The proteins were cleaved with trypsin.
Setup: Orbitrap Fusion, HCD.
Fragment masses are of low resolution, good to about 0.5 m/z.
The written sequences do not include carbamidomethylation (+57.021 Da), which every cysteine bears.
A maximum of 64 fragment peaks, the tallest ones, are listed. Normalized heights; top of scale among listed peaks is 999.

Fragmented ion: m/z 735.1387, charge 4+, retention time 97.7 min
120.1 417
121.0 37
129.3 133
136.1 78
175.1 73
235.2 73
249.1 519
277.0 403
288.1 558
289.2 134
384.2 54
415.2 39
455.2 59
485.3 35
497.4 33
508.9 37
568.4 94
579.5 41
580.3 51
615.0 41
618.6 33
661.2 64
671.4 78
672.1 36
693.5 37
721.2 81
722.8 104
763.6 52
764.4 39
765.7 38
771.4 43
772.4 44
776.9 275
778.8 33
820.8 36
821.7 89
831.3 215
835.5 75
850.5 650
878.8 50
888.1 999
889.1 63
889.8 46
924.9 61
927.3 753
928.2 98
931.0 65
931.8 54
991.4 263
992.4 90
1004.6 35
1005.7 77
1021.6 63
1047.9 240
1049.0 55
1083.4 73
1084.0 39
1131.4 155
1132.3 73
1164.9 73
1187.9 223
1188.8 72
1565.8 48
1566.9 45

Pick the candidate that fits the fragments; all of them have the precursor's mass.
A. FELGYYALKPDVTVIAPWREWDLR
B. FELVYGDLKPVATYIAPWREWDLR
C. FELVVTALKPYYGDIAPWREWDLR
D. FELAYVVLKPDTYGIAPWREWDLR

A.

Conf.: 99%
Fragment ions: 175.1 y(1); 288.1 y(2); 579.5 y(8)++; 615.0 y(9)++; 671.4 y(10)++; 721.2 y(11)++; 771.4 y(12)++; 927.3 y(15)++; 618.6 y(15)+++; 991.4 y(16)++; 661.2 y(16)+++; 1047.9 y(17)++; 1083.4 y(18)++; 722.8 y(18)+++; 1164.9 y(19)++; 776.9 y(19)+++; 831.3 y(20)+++; 850.5 y(21)+++; 888.1 y(22)+++; 277.0 b(2); 249.1 a(2); 120.1 F immonium; 136.1 Y immonium